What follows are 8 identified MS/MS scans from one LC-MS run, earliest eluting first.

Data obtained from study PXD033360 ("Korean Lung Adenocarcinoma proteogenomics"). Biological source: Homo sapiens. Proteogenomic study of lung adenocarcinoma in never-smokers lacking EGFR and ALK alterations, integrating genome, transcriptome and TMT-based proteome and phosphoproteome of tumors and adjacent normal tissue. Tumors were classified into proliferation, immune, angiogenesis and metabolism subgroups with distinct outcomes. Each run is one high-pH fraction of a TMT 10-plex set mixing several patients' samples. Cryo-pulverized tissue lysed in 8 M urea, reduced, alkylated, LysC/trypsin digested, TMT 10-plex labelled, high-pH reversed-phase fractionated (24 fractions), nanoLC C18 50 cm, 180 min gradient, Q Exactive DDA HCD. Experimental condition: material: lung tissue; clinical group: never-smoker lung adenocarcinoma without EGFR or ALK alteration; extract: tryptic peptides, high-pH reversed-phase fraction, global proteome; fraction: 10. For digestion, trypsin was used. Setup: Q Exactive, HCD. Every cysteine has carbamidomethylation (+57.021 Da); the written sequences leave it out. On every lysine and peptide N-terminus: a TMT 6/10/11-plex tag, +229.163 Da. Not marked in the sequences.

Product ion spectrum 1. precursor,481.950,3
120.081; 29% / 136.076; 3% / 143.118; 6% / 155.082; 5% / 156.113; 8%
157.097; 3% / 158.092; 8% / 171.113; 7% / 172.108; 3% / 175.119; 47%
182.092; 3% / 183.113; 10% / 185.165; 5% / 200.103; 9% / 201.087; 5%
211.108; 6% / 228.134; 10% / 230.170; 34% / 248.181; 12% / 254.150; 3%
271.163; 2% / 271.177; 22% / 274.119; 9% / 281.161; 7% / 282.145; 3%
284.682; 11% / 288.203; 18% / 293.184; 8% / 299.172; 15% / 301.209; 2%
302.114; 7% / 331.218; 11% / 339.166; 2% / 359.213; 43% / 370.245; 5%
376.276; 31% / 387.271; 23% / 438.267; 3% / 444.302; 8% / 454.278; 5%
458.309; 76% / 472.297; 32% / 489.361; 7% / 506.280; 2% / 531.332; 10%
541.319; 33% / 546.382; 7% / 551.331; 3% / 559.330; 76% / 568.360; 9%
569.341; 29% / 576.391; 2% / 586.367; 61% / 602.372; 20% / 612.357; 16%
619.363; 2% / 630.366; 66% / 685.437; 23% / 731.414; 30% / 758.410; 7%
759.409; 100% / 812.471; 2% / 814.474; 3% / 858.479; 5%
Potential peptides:
#1 ELSAEVQAVLR, 0.99
Peak assignments:
ion	m/z
y1	175.119
y2	288.203
y3	387.271
y4	458.309
y5	586.367
y6	685.437
y7	814.474
b1	359.213
b2	472.297
b3	559.330
b4	630.366
b5	759.409
b6	858.479
y1-NH3	158.092
y2-NH3	271.177
y3-NH3	370.245
y5-NH3	569.341
b3-H2O	541.319
b4-H2O	612.357
a1	331.218
a2	444.302
a3	531.332
a4	602.372
a5	731.414
internal AV-CO	143.118
internal AV	171.113
internal QA-CO	172.108
internal QA	200.103
internal AE	201.087
internal VQ	228.134
internal VQA	299.172
cleaved tag	230.170

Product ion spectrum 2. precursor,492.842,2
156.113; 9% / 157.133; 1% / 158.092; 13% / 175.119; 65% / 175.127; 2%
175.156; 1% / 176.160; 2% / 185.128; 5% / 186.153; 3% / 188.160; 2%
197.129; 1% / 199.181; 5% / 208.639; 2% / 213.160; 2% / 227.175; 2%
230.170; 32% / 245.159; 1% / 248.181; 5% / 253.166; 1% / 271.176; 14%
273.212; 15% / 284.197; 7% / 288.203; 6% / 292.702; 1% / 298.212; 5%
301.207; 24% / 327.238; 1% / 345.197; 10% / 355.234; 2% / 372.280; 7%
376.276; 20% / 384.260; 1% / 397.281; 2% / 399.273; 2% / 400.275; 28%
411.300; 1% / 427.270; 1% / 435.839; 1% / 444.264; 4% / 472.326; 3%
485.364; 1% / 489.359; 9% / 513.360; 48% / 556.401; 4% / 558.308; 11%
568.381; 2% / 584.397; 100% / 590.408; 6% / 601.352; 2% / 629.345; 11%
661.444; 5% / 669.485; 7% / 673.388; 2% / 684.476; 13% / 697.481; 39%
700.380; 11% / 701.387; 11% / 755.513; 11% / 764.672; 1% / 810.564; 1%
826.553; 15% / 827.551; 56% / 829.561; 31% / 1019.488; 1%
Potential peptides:
#1 AVLALLR, 0.95
Peak assignments:
ion	m/z
y1	175.119
y2	288.203
y4	472.326
y6	684.476
b1	301.207
b2	400.275
b3	513.360
b4	584.397
b5	697.481
b6	810.564
y1-NH3	158.092
y2-NH3	271.176
y3-NH3	384.260
y5-NH3	568.381
a1	273.212
a2	372.280
a3	485.364
a4	556.401
a5	669.485
internal LA-CO	157.133
internal LA	185.128
internal LL-CO	199.181
internal VL	213.160
internal LL	227.175
internal VLA	284.197
internal LAL	298.212
internal VLAL	397.281
internal LALL	411.300
cleaved tag	230.170

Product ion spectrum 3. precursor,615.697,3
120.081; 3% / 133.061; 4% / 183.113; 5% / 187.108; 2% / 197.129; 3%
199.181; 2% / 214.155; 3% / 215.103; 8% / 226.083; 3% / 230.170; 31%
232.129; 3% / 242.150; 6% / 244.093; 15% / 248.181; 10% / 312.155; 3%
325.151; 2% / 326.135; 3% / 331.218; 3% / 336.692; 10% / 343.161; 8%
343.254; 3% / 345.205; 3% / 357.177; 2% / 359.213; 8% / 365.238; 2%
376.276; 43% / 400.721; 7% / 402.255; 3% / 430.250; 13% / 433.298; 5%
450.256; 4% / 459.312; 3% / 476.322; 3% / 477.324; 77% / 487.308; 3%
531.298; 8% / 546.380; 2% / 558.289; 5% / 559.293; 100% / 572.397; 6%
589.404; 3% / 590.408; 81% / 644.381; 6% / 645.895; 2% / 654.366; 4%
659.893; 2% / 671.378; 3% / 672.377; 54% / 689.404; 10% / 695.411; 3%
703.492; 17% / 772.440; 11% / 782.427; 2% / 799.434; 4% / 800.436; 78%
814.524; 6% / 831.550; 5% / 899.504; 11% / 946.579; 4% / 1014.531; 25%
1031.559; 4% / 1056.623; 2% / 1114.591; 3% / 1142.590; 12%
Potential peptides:
#1 EAELQVDQILTK, 0.99
Peak assignments:
ion	m/z
y1	376.276
y2	477.324
y3	590.408
y4	703.492
y5	831.550
y6	946.579
b1	359.213
b2	430.250
b3	559.293
b4	672.377
b5	800.436
b6	899.504
b7	1014.531
b8	1142.590
y2-H2O	459.312
y3-H2O	572.397
y5-NH3	814.524
b4-H2O	654.366
b5-H2O	782.427
a1	331.218
a2	402.255
a3	531.298
a4	644.381
a5	772.440
a8	1114.591
internal VD-CO	187.108
internal LQ-CO	214.155
internal VD	215.103
internal LQ	242.150
internal DQ	244.093
internal QVD	343.161
internal DQI	357.177
cleaved tag	230.170

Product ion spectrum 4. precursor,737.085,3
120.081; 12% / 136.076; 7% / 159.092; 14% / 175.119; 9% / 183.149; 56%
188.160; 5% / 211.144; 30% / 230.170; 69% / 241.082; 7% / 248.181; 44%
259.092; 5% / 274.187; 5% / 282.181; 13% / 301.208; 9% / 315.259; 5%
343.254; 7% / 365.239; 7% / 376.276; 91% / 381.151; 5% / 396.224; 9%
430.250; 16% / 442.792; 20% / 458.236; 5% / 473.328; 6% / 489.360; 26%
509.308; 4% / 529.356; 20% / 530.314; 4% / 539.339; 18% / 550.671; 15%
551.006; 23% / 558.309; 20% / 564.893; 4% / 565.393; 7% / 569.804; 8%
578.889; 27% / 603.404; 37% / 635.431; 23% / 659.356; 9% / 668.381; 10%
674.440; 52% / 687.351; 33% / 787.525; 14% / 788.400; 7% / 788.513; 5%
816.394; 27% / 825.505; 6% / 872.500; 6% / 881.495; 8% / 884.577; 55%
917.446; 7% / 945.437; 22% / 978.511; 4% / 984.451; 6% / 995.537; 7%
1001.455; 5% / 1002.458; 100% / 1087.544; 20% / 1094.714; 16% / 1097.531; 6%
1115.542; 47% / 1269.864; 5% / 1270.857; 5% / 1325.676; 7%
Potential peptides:
#1 AEQEEEGLPLPLANIK, 0.99
Peak assignments:
ion	m/z
y1	376.276
y2	489.360
y3	603.404
y4	674.440
y5	787.525
y6	884.577
y6²⁺	442.792
y8	1094.714
b1	301.208
b2	430.250
b3	558.309
b4	687.351
b5	816.394
b6	945.437
b7	1002.458
b8	1115.542
b10	1325.676
y14-H2O²⁺	881.495
b7-H2O	984.451
b8-H2O	1097.531
a3	530.314
a4	659.356
a5	788.400
a6	917.446
a8	1087.544
internal LP-CO	183.149
internal LP	211.144
internal EE-H2O	241.082
internal EE	259.092
internal PLA	282.181
internal PLAN	396.224
internal PLANI	509.308
cleaved tag	230.170

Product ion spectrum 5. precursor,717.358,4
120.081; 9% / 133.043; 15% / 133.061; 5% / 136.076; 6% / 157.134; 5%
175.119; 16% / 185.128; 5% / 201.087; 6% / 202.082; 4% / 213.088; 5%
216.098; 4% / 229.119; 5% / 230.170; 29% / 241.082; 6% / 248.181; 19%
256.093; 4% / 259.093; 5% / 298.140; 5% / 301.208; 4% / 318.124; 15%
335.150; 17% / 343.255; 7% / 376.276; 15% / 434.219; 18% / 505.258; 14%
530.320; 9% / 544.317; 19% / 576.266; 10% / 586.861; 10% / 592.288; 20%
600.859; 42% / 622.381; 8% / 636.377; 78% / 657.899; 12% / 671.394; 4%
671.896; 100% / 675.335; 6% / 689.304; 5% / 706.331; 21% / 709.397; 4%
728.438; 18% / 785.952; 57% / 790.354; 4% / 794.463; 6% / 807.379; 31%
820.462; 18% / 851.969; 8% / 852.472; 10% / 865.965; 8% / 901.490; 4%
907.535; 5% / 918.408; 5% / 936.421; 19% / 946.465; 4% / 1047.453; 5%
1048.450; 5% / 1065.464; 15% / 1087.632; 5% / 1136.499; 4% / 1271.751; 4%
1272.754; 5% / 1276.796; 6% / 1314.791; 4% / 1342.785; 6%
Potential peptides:
#1 AWRPALYLAALDCAEETNSAVCR, 0.99
Peak assignments:
ion	m/z
y1	175.119
y2	335.150
y3	434.219
y4	505.258
y5	592.288
y6	706.331
y7	807.379
y8	936.421
y9	1065.464
y10	1136.499
b1	301.208
b7	1087.632
b7²⁺	544.317
b8²⁺	600.859
b9	1271.751
b9²⁺	636.377
b10	1342.785
b10²⁺	671.896
b11²⁺	728.438
b12²⁺	785.952
b13²⁺	865.965
b14²⁺	901.490
y2-NH3	318.124
y6-NH3	689.304
y7-NH3	790.354
y8-H2O	918.408
y9-H2O	1047.453
b6-NH3	907.535
a10	1314.791
internal AL-CO	157.134
internal AL	185.128
internal AE	201.087
internal NS	202.082
internal TN	216.098
internal LD	229.119
internal EE-H2O	241.082
internal EE	259.093
imm C(cam)	133.043
imm Y	136.076
cleaved tag	230.170
y9-H2O 13C	1048.450
b9 13C	1272.754

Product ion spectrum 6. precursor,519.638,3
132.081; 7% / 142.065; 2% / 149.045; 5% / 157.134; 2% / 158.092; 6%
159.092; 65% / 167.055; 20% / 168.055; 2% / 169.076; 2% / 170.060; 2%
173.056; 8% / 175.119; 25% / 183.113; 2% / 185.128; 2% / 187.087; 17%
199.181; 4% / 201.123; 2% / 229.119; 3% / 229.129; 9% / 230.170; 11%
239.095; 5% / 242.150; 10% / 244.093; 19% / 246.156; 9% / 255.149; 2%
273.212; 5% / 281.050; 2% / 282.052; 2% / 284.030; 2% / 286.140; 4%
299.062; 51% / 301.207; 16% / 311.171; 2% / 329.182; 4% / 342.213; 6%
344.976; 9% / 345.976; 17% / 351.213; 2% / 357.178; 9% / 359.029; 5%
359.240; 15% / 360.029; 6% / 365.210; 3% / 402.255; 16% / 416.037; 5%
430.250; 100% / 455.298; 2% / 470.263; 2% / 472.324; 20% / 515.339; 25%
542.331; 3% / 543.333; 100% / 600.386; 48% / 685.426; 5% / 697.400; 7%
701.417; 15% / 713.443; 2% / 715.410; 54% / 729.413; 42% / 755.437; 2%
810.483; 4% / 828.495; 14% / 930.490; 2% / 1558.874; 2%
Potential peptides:
#1 AELWLDGALLAR, 0.99
Peak assignments:
ion	m/z
y1	175.119
y2	246.156
y3	359.240
y4	472.324
y6	600.386
y7	715.410
y8	828.495
b1	301.207
b2	430.250
b3	543.333
b4	729.413
y1-NH3	158.092
y2-NH3	229.129
y3-NH3	342.213
y4-NH3	455.298
y7-H2O	697.400
y8-H2O	810.483
a1	273.212
a2	402.255
a3	515.339
a4	701.417
internal AL-CO	157.134
internal DG	173.056
internal AL	185.128
internal LD-CO	201.123
internal LD	229.119
internal GAL	242.150
internal DGA	244.093
internal LDG	286.140
internal LDGA	357.178
imm W	159.092
cleaved tag	230.170

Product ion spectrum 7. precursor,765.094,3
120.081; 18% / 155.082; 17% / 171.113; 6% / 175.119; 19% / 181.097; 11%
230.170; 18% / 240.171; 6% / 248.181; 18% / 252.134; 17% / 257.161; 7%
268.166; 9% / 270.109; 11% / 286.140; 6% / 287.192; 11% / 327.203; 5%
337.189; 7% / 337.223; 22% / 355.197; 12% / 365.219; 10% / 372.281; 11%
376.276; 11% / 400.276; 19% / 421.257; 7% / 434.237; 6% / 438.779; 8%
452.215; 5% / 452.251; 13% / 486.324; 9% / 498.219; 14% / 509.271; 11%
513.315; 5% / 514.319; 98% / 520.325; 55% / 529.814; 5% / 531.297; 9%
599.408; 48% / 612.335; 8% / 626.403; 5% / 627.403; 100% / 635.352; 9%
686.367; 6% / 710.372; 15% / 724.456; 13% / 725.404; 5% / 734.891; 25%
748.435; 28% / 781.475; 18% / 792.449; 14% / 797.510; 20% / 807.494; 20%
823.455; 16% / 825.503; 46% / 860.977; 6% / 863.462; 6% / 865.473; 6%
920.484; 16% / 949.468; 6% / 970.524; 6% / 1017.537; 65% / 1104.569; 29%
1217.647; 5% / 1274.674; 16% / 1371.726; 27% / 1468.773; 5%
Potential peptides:
#1 GINLPTPPGLSPGDLDVFVR, 0.99
Peak assignments:
ion	m/z
y1	175.119
y3	421.257
y4	520.325
y5	635.352
y6	748.435
y7	863.462
y8	920.484
y9	1017.537
y9²⁺	509.271
y10	1104.569
y11	1217.647
y12	1274.674
y13	1371.726
y13²⁺	686.367
y14	1468.773
y14²⁺	734.891
b1	287.192
b2	400.276
b3	514.319
b4	627.403
b5	724.456
b6	825.503
y2-NH3	257.161
b6-H2O	807.494
a2	372.281
a3	486.324
a4	599.408
a6	797.510
internal PG	155.082
internal GL	171.113
internal PPG	252.134
internal PGL	268.166
internal PGD	270.109
internal GDL	286.140
internal PGLS	355.197
internal PPGL	365.219
internal PPGLS	452.251
internal PGDLD	498.219
imm F	120.081
cleaved tag	230.170

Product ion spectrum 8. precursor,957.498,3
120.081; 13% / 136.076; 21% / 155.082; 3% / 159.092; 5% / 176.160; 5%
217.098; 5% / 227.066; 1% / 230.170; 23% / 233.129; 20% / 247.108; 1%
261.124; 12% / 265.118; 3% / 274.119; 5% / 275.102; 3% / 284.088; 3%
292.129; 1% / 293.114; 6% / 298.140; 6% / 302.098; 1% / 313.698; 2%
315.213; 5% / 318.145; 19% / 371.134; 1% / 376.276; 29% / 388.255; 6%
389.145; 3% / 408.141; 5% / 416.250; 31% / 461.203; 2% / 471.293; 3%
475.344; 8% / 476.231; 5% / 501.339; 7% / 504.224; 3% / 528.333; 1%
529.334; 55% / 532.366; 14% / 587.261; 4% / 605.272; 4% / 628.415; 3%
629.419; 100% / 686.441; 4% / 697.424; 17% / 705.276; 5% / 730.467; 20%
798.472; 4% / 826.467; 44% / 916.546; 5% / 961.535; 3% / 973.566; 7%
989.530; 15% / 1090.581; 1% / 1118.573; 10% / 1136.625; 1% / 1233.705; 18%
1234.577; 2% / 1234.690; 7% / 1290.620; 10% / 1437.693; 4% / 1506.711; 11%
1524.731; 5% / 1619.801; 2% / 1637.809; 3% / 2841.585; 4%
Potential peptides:
#1 WLPAEYEDGFSLPYGWTPGVK, 0.99
Peak assignments:
ion	m/z
y1	376.276
y2	475.344
y3	532.366
y4	629.419
y4²⁺	315.213
y5	730.467
y6	916.546
y7	973.566
y8	1136.625
b1	416.250
b2	529.334
b4	697.424
b5	826.467
b6	989.530
b7	1118.573
b9	1290.620
b10	1437.693
b11	1524.731
b12	1637.809
b11-H2O	1506.711
b12-H2O	1619.801
a1	388.255
a2	501.339
a5	798.472
a6	961.535
a7	1090.581
internal PG	155.082
internal PY-CO	233.129
internal PY	261.124
internal EY-CO	265.118
internal GFS-H2O	274.119
internal EY-H2O	275.102
internal EDG-H2O	284.088
internal GFS	292.129
internal EY	293.114
internal PAE	298.140
internal EDG	302.098
internal PYG	318.145
internal YED	408.141
internal PAEY	461.203
internal PYGW	504.224
internal PYGWT	605.272
internal PAEYED	705.276
imm F	120.081
imm Y	136.076
imm W	159.092
cleaved tag	230.170